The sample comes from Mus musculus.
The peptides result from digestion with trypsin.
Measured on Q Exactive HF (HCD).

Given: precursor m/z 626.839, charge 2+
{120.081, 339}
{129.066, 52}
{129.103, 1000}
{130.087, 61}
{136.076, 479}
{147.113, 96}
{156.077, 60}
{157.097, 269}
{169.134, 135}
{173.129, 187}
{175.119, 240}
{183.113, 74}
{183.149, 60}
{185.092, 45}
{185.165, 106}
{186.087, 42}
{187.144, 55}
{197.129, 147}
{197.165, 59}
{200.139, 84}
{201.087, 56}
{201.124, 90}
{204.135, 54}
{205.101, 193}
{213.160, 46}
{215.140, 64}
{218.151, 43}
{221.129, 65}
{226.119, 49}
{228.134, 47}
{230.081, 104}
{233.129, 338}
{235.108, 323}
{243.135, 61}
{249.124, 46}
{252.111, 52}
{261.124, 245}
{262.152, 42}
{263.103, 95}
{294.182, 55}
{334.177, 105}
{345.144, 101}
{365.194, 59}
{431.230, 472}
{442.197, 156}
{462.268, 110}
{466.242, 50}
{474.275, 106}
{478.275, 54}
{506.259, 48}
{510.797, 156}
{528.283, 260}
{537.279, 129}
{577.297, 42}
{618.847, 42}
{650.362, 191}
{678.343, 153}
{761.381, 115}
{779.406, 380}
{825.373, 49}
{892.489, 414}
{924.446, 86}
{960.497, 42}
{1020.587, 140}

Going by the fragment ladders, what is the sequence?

Precursor m/z = 626.839, charge = 2+, neutral mass = 1251.663 Da.

y series, C-terminal end first, starting from the mass of water plus a proton (19.018):
y1 175.119: +156.101 = R
y3 466.242: +291.123 = a gap, perhaps Q + Y
y4 537.279: +71.037 = A
y5 650.362: +113.083 = L/I
y6 779.406: +129.044 = E
y7 892.489: +113.083 = L/I
y8 1020.587: +128.098 = K
What remains between the final y ion and the whole peptide (MH+)? 232.08 = a gap, perhaps M + T

Putting the steps together: {232.08}KLELA{291.123}R. This is not a full sequence. L is written for L/I.

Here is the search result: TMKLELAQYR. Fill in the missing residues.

- TM: calculated 232.088, observed 232.08
- QY: calculated 291.122, observed 291.123
Total: 1251.665 Da calculated, 1251.663 Da from the precursor.

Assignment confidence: 99%
Peak identities: Y immonium at 136.076; y7 at 892.489; y6 at 779.406; y1 at 175.119; a2 at 205.101; y5 at 650.362; y8++ at 510.797; y8 at 1020.587; y4 at 537.279; b4 at 474.275; y3 at 466.242